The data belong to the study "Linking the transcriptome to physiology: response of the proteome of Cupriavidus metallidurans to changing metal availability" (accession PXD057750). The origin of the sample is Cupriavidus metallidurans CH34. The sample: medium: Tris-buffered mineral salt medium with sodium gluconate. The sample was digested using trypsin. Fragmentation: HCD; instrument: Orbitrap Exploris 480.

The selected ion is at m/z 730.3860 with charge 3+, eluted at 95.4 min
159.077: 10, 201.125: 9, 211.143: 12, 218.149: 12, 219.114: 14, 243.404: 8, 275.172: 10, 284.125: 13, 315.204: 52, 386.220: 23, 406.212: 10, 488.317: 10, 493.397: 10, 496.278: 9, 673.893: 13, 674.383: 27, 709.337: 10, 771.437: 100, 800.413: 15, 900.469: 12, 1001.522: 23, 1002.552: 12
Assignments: 771.437 = y7; 315.204 = a3; 674.383 = y6; 386.220 = y7²⁺; 1001.522 = y9; 800.413 = b7; 219.114 = int AF; 284.125 = int EPG; 211.143 = b2-NH3; 900.469 = y8; 488.317 = y4; 201.125 = int TV
Call: VKDETVQVAFATEPGELISR (90%)
Formula: C96H157N25O33 | Explained intensity: 75% | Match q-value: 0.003 | Protein match: PGDYG protein (Rmet_0168, Q1LS22) | Residues: 19-38 | Neutral mass: 2188.136 Da | Termini: one end was not made by the enzyme | Order not shown by the fragments: V1-Q7, V8-A11, G15-E16, L17-R20